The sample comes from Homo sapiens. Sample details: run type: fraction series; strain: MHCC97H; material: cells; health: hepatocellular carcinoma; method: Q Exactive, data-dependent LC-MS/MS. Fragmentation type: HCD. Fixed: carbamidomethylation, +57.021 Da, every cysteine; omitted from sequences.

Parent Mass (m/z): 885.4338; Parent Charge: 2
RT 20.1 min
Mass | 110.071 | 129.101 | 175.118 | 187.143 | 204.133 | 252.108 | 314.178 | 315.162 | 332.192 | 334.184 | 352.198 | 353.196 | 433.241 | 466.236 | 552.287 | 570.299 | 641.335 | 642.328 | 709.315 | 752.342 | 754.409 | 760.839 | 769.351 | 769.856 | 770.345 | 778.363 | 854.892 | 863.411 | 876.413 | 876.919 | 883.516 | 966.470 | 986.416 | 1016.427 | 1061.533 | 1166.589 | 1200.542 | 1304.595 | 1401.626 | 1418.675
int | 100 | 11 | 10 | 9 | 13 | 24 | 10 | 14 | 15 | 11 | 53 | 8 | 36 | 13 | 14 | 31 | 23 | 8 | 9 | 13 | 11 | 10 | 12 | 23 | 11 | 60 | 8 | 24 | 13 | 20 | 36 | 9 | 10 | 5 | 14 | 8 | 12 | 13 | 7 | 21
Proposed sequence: TLHNNEGSYLAHTQGK [0.99]
Error: +2.1 ppm | Backbone bonds with an ion: 10 of 15 | Protein match: Splicing factor 3A subunit 2 (SF3A2, Q15428) | Species: Homo sapiens | Observed mass: 1768.853 Da | Order not fixed by the main ion series: T1-L2, N5-E6, G7-Y9, G15-K16
Matched peaks: {"imm. H": 110.071, "y14(2+)": 778.363, "b3": 352.198, "y4": 433.241, "y5": 570.299, "internal HN": 252.108, "y14-NH3(2+)": 769.856, "y6": 641.335, "y13": 1418.675, "prec-NH3(2+)": 876.919, "y3": 332.192, "y10": 1061.533, "y5-H2O": 552.287, "y3-NH3": 315.162, "y2": 204.133, "prec-H2O(2+)": 876.413, "b4": 466.236, "y14-H2O(2+)": 769.351, "b11": 1200.542, "b3-H2O": 334.184, "y7": 754.409, "y1-H2O": 129.101, "a2": 187.143, "b6": 709.315, "y13-NH3": 1401.626, "b9": 1016.427}